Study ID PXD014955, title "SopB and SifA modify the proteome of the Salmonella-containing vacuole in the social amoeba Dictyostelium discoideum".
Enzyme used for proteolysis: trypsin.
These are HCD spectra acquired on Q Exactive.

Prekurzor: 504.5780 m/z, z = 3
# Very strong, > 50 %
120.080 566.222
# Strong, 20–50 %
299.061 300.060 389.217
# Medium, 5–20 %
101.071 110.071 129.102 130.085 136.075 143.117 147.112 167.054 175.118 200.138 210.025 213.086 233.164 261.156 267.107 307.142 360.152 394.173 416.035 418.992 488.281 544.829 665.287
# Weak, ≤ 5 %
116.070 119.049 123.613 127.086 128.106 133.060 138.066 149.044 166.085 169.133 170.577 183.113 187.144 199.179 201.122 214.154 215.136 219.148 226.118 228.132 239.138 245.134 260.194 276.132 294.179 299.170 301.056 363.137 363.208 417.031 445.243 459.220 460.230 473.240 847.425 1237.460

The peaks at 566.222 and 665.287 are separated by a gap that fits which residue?
Delta = 99.065; match: valine (V) (residue mass 99.068).

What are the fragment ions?
101.071 is immonium Q | 120.080 is immonium F | 129.102 is y1-H2O | 130.085 is y1-NH3 | 147.112 is y1 | 200.138 is int QV-CO | 213.086 is int PD | 228.132 is int QV | 233.164 is a2 | 261.156 is b2 | 276.132 is int FQ | 307.142 is y2 | 360.152 is int PDF | 389.217 is b3 | 394.173 is y3 | 459.220 is int VPDF | 488.281 is b4 | 566.222 is y5 | 665.287 is y6 | 847.425 is b7

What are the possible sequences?
IFQVPDFVGDSC[Carbamidomethyl]K - 0.99

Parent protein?
Major vault protein alpha (mvpA, P34118, Dictyostelium discoideum), residues 545 to 557.

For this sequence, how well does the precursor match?
Theory gives m/z 504.5781; the error is then -0.3 ppm.

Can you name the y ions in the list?
y1, y2, y3, y5 and y6.

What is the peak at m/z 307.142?
The peak at m/z 307.142 is assigned to y2, which represents the last 2 residues (CK), charge 1+.